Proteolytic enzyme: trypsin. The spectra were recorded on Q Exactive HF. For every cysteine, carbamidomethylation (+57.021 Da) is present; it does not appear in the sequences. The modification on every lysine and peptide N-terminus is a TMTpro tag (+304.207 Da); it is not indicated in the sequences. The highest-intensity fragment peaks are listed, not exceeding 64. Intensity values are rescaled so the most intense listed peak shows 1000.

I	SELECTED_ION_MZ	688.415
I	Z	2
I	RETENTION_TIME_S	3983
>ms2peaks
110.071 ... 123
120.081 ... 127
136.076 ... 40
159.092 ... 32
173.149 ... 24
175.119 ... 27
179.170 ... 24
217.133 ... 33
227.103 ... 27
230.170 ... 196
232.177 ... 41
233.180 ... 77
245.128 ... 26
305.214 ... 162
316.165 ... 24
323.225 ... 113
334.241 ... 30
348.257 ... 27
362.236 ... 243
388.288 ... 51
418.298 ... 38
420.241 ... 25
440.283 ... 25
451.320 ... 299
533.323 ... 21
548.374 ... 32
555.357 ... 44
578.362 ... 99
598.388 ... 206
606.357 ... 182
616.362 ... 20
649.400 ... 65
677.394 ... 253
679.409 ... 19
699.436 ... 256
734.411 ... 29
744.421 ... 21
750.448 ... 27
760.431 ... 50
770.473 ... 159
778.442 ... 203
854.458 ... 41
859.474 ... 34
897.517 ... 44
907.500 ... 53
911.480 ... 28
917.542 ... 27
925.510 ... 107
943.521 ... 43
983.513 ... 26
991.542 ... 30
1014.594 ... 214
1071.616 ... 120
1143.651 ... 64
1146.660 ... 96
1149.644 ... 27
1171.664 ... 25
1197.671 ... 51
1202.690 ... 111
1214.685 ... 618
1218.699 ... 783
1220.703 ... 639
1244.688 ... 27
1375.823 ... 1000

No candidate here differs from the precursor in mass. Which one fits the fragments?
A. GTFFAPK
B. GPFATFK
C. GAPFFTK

B; GPFATFK. The b and y ion matches total 5 for A, 11 for B and 6 for C.

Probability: 99%
Matched peaks: imm. F = 120.081 | intact tag = 305.214 | internal PFA = 316.165 | a1 = 334.241 | b1 = 362.236 | y1 = 451.320 | a3 = 578.362 | y2 = 598.388 | b3 = 606.357 | a4 = 649.400 | b4 = 677.394 | precursor-H2O++ = 679.409 | y3 = 699.436 | a5 = 750.448 | b5-H2O = 760.431 | y4 = 770.473 | b5 = 778.442 | a6 = 897.517 | b6-H2O = 907.500 | y5 = 917.542 | b6 = 925.510 | y6 = 1014.594 | precursor = 1375.823